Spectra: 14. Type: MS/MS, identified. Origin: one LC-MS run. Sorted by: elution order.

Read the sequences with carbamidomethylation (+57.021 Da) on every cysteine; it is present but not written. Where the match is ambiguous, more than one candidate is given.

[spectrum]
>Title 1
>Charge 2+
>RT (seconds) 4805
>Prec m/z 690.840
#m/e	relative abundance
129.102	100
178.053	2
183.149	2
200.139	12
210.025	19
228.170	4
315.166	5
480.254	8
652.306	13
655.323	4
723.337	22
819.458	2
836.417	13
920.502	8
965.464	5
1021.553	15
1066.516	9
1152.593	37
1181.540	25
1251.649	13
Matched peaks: 1181.540 -> y11, 723.337 -> y7, 652.306 -> y6, 836.417 -> y8, 200.139 -> b2, 1066.516 -> y10, 480.254 -> y4, 315.166 -> b3, 965.464 -> y9, 655.323 -> y12(2+)
ID: AKDTELAGDAFSR (confident)
PTMs: none

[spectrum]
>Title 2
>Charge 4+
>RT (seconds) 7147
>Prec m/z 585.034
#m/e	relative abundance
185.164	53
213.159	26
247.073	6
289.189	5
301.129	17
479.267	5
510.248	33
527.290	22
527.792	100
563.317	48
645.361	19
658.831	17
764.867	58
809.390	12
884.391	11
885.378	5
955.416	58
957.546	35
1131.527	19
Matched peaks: 764.867 -> y14(2+), 563.317 -> b5, 510.248 -> y14(3+), 1131.527 -> y10, 645.361 -> y6, 658.831 -> y12(2+), 809.390 -> b7, 289.189 -> y3
ID: KVATYMDPDGKGQDWNLEAAK (probable)
PTMs: none

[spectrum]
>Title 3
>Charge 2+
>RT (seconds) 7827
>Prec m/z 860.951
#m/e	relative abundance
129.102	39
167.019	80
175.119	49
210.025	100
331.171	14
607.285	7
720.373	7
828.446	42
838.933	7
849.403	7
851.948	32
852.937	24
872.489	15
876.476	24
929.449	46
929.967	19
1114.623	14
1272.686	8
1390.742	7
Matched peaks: 175.119 -> y1, 851.948 -> parent-H2O(2+), 872.489 -> y8, 331.171 -> b3, 1114.623 -> y10, 1390.742 -> y12, 849.403 -> b7, 607.285 -> b5, 720.373 -> b6
ID: SSRFELEQGTLGQIR (probable)
PTMs: none

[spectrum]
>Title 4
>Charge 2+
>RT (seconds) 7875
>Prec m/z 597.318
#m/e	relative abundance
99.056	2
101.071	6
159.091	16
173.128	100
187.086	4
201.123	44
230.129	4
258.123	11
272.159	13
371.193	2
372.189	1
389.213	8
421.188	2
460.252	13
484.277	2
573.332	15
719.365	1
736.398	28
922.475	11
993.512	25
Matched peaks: 173.128 -> a2, 201.123 -> b2, 736.398 -> y6, 993.512 -> y8, 159.091 -> immonium W, 573.332 -> y5, 460.252 -> y4, 272.159 -> b3, 258.123 -> internal AW, 922.475 -> y7, 389.213 -> y3, 101.071 -> immonium Q, 230.129 -> internal AW-CO, 421.188 -> internal AWY, 372.189 -> y3-NH3, 719.365 -> y6-NH3
ID: TVAWYLANQK (confident)
PTMs: none

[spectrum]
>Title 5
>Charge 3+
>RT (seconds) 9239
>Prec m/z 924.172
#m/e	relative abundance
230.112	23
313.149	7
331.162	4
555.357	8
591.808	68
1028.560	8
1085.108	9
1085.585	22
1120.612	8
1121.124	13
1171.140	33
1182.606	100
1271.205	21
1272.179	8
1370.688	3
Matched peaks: 1171.140 -> y21(2+), 230.112 -> b2, 1271.205 -> y23(2+), 1085.108 -> y19(2+), 1028.560 -> y18(2+), 1120.612 -> y20(2+), 555.357 -> y5, 313.149 -> b3-H2O, 331.162 -> b3
ID: TQTVTAIEQAHLMVHADQKIPAVLR (probable)
PTMs: none

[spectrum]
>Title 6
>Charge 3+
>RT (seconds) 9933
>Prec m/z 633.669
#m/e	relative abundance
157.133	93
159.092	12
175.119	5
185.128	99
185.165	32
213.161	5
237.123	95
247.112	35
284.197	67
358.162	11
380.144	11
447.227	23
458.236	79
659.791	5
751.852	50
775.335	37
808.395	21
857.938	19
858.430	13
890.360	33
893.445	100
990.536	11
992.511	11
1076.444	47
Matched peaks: 185.128 -> b2, 157.133 -> a2, 458.236 -> y4, 284.197 -> b3, 751.852 -> y13(2+), 1076.444 -> y9, 775.335 -> y7, 890.360 -> y8, 185.165 -> internal IV-CO, 808.395 -> y14(2+), 857.938 -> y15(2+), 159.092 -> immonium W, 175.119 -> y1, 659.791 -> y11(2+), 213.161 -> internal IV
ID: AIVIALNKWDGMEPGER (probable)
PTMs: none

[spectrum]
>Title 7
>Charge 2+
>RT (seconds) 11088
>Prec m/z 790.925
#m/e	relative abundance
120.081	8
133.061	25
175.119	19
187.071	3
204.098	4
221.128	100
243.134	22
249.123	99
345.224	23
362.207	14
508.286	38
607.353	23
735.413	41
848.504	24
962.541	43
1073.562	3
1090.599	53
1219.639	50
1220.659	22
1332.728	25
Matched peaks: 221.128 -> a2, 249.123 -> b2, 1090.599 -> y9, 1219.639 -> y10, 962.541 -> y8, 735.413 -> y6, 508.286 -> y4, 1332.728 -> y11, 848.504 -> y7, 345.224 -> y3, 607.353 -> y5, 243.134 -> internal LE, 175.119 -> y1, 362.207 -> b3, 120.081 -> immonium F, 1073.562 -> b9
ID: TFLEQNLQVYGLR (confident)
PTMs: none

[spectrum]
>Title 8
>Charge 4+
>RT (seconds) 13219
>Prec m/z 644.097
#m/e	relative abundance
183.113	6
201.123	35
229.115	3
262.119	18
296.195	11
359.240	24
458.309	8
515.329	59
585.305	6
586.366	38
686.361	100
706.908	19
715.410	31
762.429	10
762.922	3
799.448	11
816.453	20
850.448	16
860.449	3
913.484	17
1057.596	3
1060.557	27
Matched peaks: 515.329 -> y5, 586.366 -> y6, 201.123 -> b2, 715.410 -> y7, 359.240 -> y3, 816.453 -> y8, 913.484 -> b10-H2O, 850.448 -> y16(2+), 296.195 -> b3-H2O, 458.309 -> y4, 183.113 -> b2-H2O, 585.305 -> b6-H2O, 1057.596 -> y10
ID: ISLMTGASLGNDLDKQLTEAGVLAR (probable)
PTMs: none

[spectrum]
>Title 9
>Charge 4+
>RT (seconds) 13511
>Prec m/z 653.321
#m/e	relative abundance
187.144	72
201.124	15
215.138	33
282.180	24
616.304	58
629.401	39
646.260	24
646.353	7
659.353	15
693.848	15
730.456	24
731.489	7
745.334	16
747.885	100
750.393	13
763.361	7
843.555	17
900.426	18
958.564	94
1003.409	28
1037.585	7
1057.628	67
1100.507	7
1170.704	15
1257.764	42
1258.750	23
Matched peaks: 747.885 -> y14(2+), 616.304 -> y6, 1003.409 -> b8, 646.260 -> b5, 282.180 -> internal LPA, 900.426 -> y8, 745.334 -> b6, 1100.507 -> y10, 763.361 -> y7
ID: MHDYVVEELPALIEAHFPASGER (probable)
PTMs: none

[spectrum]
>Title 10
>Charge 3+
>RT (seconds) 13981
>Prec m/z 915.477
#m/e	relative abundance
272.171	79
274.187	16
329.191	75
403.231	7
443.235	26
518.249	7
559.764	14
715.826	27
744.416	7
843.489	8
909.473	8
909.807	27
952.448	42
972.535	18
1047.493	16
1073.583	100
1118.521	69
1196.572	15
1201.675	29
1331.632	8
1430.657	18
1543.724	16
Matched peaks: 1073.583 -> y9, 952.448 -> b8, 1201.675 -> y10, 715.826 -> b12(2+), 909.807 -> parent-NH3(3+), 972.535 -> y8, 1430.657 -> b12, 1543.724 -> b13, 274.187 -> y2, 843.489 -> y7, 909.473 -> parent-H2O(3+), 403.231 -> y3, 744.416 -> y6, 518.249 -> y4
ID: RHDSDELVTTFELKTEVLLDEVR (probable)
PTMs: none

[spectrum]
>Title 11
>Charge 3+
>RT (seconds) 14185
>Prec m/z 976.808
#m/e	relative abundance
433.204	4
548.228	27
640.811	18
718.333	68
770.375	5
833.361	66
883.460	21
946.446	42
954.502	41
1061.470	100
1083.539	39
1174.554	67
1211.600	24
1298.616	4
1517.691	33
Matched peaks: 1061.470 -> y9, 718.333 -> y6, 1174.554 -> y10, 833.361 -> y7, 946.446 -> y8, 954.502 -> b9, 1083.539 -> b10, 1517.691 -> y13, 548.228 -> y4, 1211.600 -> b11, 883.460 -> b8, 640.811 -> b12-H2O(2+), 770.375 -> b7, 433.204 -> y3
ID: GVVNREDLAEQSIDDLLDIDGIDEER (confident)
PTMs: none

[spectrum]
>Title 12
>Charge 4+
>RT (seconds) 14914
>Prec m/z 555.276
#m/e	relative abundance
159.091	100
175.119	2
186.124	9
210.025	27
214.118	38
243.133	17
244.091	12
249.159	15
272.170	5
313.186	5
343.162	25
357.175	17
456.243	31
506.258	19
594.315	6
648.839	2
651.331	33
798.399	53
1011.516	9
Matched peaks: 159.091 -> immonium W, 798.399 -> y7, 214.118 -> internal VN, 651.331 -> y6, 506.258 -> y9(2+), 249.159 -> a2, 186.124 -> internal VN-CO, 1011.516 -> y9, 594.315 -> y5, 272.170 -> y2, 313.186 -> internal VNV, 648.839 -> y11(2+), 175.119 -> y1
ID: YLDAVSSWWVNVFGHANPR (probable)
PTMs: none

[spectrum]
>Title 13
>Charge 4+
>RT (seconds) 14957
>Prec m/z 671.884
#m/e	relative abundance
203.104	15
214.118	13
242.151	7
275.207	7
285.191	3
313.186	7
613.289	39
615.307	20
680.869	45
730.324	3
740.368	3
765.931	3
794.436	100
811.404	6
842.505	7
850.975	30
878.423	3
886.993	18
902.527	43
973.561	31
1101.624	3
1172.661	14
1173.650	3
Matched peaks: 794.436 -> y17(2+), 680.869 -> y14(2+), 902.527 -> y9, 973.561 -> y10, 850.975 -> y18(2+), 203.104 -> b2, 1172.661 -> y12, 214.118 -> internal AAA, 313.186 -> internal AALG, 842.505 -> b9, 242.151 -> internal ALG, 275.207 -> y2, 1101.624 -> y11, 765.931 -> y16(2+)
ID: TTLAVLTAAAALGAVSTAQAGATLDAVKK (probable)
PTMs: none

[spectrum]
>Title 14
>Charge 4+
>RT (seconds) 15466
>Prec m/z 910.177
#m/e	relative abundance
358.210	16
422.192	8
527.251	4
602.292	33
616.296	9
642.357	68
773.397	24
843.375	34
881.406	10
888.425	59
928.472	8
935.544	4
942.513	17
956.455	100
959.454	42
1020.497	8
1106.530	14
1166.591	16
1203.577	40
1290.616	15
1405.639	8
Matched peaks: 956.455 -> b8, 642.357 -> y7, 888.425 -> y9, 959.454 -> y10, 1203.577 -> y12, 843.375 -> b7, 602.292 -> y12(2+), 773.397 -> y8, 1166.591 -> b10, 358.210 -> y4, 1290.616 -> y13, 1106.530 -> y11, 616.296 -> internal PLFEE, 1405.639 -> y14, 422.192 -> b7(2+), 527.251 -> b9(2+)
ID: ADDRAWQLPLFEEYQEQLDSPFADMGNIGGPK (probable)
PTMs: none

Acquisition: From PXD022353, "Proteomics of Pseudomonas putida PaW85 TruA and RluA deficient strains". The sample was taken from Pseudomonas putida KT2440. Proteins were digested with trypsin. Instrument used: LTQ Orbitrap XL.